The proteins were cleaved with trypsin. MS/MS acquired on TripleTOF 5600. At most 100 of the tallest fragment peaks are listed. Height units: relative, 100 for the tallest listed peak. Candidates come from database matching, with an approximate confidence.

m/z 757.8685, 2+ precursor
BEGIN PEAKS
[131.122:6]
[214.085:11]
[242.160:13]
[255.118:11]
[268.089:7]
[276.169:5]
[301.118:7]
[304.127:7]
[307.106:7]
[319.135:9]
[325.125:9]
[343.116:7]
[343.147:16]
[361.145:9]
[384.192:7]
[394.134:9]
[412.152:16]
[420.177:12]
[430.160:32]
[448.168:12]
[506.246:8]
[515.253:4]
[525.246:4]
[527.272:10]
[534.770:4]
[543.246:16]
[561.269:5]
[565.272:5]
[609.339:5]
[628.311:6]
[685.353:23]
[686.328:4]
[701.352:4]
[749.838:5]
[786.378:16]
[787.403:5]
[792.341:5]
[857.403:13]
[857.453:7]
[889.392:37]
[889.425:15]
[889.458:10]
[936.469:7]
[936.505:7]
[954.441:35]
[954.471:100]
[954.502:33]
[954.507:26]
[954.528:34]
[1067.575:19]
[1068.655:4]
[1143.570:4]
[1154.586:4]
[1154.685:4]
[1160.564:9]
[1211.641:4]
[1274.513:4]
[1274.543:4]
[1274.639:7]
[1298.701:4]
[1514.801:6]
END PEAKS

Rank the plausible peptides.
{"(ac)-SSSGSLPATGTHNTR": "99%"}

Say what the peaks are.
954.47 (y9), 430.16 (b5-H2O), 685.35 (y6), 1067.58 (y10), 543.25 (b6-H2O), 786.38 (y7), 857.40 (y8), 420.18 (a5), 448.17 (b5), 527.27 (y4), 361.15 (b4), 304.13 (b3), 343.12 (b4-H2O), 936.47 (y9-H2O), 628.31 (y5), 276.17 (y2), 561.27 (b6), 565.27 (int. PATGTH), 1154.59 (y11), 1211.64 (y12), 1298.70 (y13)